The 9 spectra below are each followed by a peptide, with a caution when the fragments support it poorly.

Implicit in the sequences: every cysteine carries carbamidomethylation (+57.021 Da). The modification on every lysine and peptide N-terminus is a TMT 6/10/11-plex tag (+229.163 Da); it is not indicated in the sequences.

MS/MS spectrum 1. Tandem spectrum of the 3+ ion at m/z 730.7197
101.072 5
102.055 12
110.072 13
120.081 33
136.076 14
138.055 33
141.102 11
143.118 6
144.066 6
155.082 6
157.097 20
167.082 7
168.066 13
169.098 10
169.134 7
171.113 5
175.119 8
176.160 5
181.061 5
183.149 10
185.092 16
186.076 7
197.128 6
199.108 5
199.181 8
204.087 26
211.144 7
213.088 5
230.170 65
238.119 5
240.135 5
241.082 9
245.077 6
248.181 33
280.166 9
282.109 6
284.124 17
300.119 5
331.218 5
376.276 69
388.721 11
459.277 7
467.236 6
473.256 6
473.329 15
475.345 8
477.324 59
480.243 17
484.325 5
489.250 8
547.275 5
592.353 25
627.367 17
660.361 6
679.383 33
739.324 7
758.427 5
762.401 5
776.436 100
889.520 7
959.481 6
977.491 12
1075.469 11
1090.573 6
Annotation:
* 376.276 = y1 +K
* 477.324 = y2 +T
* 679.383 = y4 +SD
* 776.436 = y5 +P
* 388.721 = y5²⁺
* 889.520 = y6 +L
* 331.218 = b1 +T
* 1075.469 = b8
* 758.427 = y5-H2O
* 762.401 = b5-H3PO4
* 977.491 = b8-H3PO4
* 1090.573 = b9-H3PO4
* 143.118 = int GL-CO
* 157.097 = int PS-CO
* 167.082 = int PS-H2O
* 171.113 = int GL
* 183.149 = int LP-CO
* 185.092 = int PS
* 211.144 = int LP
* 282.109 = int PSD-H2O
* 300.119 = int PSD
* 120.081 = imm. F
* 230.170 = whole tag
Sequences that fit:
  TFNT(ph)STGGLLLPSDTK, probability 45%
  TFNTS(ph)TGGLLLPSDTK, probability 40%
  TFNTST(ph)GGLLLPSDTK, probability 10%
The peaks do not settle the modification site.
From protein: X-ray repair cross-complementing protein 6 (XRCC6, P12956)

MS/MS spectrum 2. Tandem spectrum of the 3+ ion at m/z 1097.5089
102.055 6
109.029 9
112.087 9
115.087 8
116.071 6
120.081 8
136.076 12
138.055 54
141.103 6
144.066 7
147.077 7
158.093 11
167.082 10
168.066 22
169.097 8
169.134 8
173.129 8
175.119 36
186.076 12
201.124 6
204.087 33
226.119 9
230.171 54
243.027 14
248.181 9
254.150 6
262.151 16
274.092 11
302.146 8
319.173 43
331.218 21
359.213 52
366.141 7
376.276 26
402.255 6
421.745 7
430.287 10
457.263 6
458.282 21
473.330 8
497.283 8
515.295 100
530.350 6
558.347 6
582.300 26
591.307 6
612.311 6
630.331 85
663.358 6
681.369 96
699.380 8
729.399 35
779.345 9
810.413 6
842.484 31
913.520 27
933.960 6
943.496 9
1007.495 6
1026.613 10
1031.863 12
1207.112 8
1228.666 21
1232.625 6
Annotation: none
Sequences that fit: no confident match

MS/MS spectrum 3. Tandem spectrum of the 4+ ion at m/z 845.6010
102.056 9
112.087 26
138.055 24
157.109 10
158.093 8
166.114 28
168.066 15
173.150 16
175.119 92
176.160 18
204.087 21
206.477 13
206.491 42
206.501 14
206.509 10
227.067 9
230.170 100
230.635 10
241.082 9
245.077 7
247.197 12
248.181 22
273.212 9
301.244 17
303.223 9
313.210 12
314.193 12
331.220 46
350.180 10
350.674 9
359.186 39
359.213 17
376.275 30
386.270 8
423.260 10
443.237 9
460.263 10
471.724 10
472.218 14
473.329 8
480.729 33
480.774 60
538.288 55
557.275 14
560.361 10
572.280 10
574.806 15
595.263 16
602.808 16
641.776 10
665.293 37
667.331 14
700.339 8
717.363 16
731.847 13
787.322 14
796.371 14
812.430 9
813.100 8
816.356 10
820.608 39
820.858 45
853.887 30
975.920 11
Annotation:
* 175.119 = y1 +R
* 331.220 = y2 +R
* 166.114 = y2²⁺
* 460.263 = y3 +E
* 230.635 = y3²⁺
* 717.363 = y5 +QE
* 359.186 = y5²⁺
* 480.729 = y7²⁺ +QD
* 595.263 = y10²⁺ +GGD
* 359.213 = b1 +E
* 423.260 = b3²⁺ +KE
* 480.774 = b4²⁺ +D
* 538.288 = b5²⁺ +D
* 602.808 = b6²⁺ +E
* 667.331 = b7²⁺ +E
* 731.847 = b8²⁺ +E
* 796.371 = b9²⁺ +E
* 853.887 = b10²⁺ +D
* 975.920 = b12²⁺ +ED
* 157.109 = y1-H2O
* 158.093 = y1-NH3
* 313.210 = y2-H2O
* 314.193 = y2-NH3
* 443.237 = y3-NH3
* 572.280 = y4-NH3
* 700.339 = y5-NH3
* 350.180 = y5-H2O²⁺
* 350.674 = y5-NH3²⁺
* 471.724 = y7-H2O²⁺
* 472.218 = y7-NH3²⁺
* 665.293 = y12-H3PO4²⁺
* 787.322 = y14-H3PO4²⁺
* 820.608 = p-H3PO4⁴⁺
* 227.067 = int ED-H2O
* 245.077 = int ED
* 102.056 = imm. E
* 112.087 = imm. R-NH3
* 230.170 = whole tag
* 820.858 = p-H3PO4⁴⁺ 13C
Sequences that fit:
  EKEDDEEEEDEDAS(ph)GGDQDQEERR with an M+2 precursor, probability 99%
Modifications: phosphorylation on S14
Chemical formula: C123[13C]8H204N35[15N]2O65P
From protein: Double-strand-break repair protein rad21 homolog (RAD21, O60216)

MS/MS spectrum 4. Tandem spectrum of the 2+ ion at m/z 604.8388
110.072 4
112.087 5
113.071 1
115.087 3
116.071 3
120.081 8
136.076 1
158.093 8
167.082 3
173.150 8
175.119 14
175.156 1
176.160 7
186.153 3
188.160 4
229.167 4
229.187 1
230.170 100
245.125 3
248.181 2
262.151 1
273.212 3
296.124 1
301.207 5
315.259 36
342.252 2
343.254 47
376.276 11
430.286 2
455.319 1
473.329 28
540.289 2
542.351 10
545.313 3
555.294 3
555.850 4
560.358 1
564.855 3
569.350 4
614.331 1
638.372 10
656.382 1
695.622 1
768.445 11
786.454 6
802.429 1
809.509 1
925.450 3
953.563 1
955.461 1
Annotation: none
Sequences that fit: no peptide assigned

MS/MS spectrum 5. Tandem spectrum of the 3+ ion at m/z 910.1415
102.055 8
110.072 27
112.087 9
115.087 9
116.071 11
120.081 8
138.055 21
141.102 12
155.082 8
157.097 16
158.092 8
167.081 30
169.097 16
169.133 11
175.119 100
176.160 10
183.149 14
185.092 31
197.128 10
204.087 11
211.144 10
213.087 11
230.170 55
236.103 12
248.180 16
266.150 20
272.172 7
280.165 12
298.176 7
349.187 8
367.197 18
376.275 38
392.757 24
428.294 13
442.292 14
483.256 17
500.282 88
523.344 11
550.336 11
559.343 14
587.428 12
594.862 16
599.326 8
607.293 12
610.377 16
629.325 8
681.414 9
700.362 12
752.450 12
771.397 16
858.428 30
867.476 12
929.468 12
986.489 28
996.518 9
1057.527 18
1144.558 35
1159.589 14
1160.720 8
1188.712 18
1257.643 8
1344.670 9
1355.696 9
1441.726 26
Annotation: none
Sequences that fit: not identified

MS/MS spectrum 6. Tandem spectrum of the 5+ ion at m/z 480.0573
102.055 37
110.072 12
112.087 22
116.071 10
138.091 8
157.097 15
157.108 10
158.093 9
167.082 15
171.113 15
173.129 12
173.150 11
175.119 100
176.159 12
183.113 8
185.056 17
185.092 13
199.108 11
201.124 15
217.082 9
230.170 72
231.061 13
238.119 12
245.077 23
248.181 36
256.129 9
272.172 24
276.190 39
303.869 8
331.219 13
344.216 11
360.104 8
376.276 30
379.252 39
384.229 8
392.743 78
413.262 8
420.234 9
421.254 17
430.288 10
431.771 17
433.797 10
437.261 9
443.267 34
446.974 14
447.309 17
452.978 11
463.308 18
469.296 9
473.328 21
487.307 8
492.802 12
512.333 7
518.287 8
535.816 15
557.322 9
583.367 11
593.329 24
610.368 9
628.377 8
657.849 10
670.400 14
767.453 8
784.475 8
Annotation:
* 175.119 = y1 +R
* 430.288 = y3 +VR
* 344.216 = y6²⁺ +SAV
* 784.475 = y7 +P
* 392.743 = y7²⁺
* 443.267 = y8²⁺ +T
* 492.802 = y9²⁺ +V
* 557.322 = y10²⁺ +E
* 331.219 = b1 +T
* 157.108 = y1-H2O
* 158.093 = y1-NH3
* 413.262 = y3-NH3
* 512.333 = y4-NH3
* 583.367 = y5-NH3
* 670.400 = y6-NH3
* 767.453 = y7-NH3
* 384.229 = y7-NH3²⁺
* 379.252 = b3-H3PO4²⁺
* 518.287 = b5-H2O²⁺
* 535.816 = b6-H3PO4²⁺
* 593.329 = b7-H3PO4²⁺
* 657.849 = b8-H3PO4²⁺
* 238.119 = int PSA-H2O
* 256.129 = int PSA
* 360.104 = int DDE
* 610.368 = int PSAVVR
* 102.055 = imm. E
* 112.087 = imm. R-NH3
* 230.170 = whole tag
Sequences that fit:
  TKS(ph)PTDDEVTPSAVVRR, probability 85%
  T(ph)KSPTDDEVTPSAVVRR, probability 10%
The peaks do not settle the modification site.
Modifications: phosphorylation on S3
Chemical formula: C93[13C]8H173N26[15N]2O36P
From protein: Pleckstrin homology domain-containing family A member 6 (PLEKHA6, Q9Y2H5)

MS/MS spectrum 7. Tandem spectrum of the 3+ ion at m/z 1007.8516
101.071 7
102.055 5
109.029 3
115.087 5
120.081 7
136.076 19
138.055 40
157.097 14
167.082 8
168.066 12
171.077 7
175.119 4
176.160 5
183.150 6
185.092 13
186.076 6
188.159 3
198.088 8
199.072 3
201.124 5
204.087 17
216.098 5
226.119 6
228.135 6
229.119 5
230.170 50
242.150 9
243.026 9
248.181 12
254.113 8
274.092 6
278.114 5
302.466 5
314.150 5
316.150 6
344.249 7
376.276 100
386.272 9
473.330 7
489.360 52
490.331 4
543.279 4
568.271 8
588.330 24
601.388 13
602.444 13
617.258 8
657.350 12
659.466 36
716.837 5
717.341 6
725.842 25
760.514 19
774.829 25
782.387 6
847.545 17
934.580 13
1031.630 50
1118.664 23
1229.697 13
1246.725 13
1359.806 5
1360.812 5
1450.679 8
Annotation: none
Sequences that fit: no peptide assigned

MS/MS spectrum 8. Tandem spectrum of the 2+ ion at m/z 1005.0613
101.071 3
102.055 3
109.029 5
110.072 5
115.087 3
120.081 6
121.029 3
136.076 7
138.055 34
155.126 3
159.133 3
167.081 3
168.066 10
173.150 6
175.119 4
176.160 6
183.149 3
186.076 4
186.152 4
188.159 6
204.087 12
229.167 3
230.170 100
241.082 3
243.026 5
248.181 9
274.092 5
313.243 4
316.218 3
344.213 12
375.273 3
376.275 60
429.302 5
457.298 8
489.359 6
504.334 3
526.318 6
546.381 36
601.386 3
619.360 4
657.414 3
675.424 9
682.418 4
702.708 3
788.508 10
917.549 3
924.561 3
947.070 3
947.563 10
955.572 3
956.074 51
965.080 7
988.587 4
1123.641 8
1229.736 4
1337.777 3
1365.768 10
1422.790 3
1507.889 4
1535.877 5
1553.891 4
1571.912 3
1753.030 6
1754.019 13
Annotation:
* 376.275 = y1 +K
* 489.359 = y2 +L
* 546.381 = y3 +G
* 675.424 = y4 +E
* 788.508 = y5 +I
* 917.549 = y6 +E
* 988.587 = y7 +A
* 1229.736 = y9 +LQ
* 344.213 = b1 +N
* 457.298 = b2 +I
* 657.414 = y4-H2O
* 526.318 = b3-H3PO4
* 682.418 = b4-H3PO4
* 1123.641 = b8-H3PO4
* 1365.768 = b10-H3PO4
* 1422.790 = b11-H3PO4
* 1535.877 = b12-H3PO4
* 316.218 = a1
* 429.302 = a2
* 956.074 = p-H3PO4²⁺
* 101.071 = imm. Q
* 102.055 = imm. E
* 230.170 = whole tag
Sequences that fit:
  NIS(ph)RLQAEIEGLK, probability 99%
Modifications: phosphorylation on S3
Chemical formula: C79[13C]8H152N21[15N]2O28P
From protein: Keratin, type II cytoskeletal 8 (KRT8, P05787)

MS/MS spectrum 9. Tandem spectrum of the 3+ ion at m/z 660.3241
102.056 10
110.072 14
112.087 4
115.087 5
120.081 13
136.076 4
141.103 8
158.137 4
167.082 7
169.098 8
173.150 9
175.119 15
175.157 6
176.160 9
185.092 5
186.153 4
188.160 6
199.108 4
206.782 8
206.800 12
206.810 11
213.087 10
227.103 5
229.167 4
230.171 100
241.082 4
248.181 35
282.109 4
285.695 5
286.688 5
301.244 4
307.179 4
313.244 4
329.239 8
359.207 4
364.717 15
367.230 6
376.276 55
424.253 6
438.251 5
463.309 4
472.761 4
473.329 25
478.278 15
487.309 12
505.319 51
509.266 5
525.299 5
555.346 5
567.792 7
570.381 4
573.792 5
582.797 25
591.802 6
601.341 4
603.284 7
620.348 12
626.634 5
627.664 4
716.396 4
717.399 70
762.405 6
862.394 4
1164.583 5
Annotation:
* 376.276 = y1 +K
* 505.319 = y2 +E
* 620.348 = y3 +D
* 717.399 = y4 +P
* 359.207 = y4²⁺
* 329.239 = b1 +V
* 286.688 = b3²⁺ +SR
* 487.309 = y2-H2O
* 555.346 = b3-NH3
* 364.717 = b5-H3PO4²⁺
* 438.251 = b6-H3PO4²⁺
* 1164.583 = b9-H3PO4
* 582.797 = b9-H3PO4²⁺
* 301.244 = a1
* 627.664 = p-H3PO4³⁺
* 185.092 = int DP-CO
* 213.087 = int DP
* 102.056 = imm. E
* 112.087 = imm. R-NH3
* 120.081 = imm. F
* 230.171 = whole tag
Sequences that fit:
  VSRSS(ph)FSSDPDEK, probability 65%
  VSRS(ph)SFSSDPDEK, probability 30%
The peaks do not settle the modification site.
From protein: Proliferation marker protein Ki-67 (MKI67, P46013)

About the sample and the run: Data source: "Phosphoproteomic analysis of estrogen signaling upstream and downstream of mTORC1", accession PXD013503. The sample derives from Homo sapiens. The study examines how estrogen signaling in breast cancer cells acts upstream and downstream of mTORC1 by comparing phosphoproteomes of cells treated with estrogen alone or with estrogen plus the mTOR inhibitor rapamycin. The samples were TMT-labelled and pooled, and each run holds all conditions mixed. For these measurements the instrument was Q Exactive.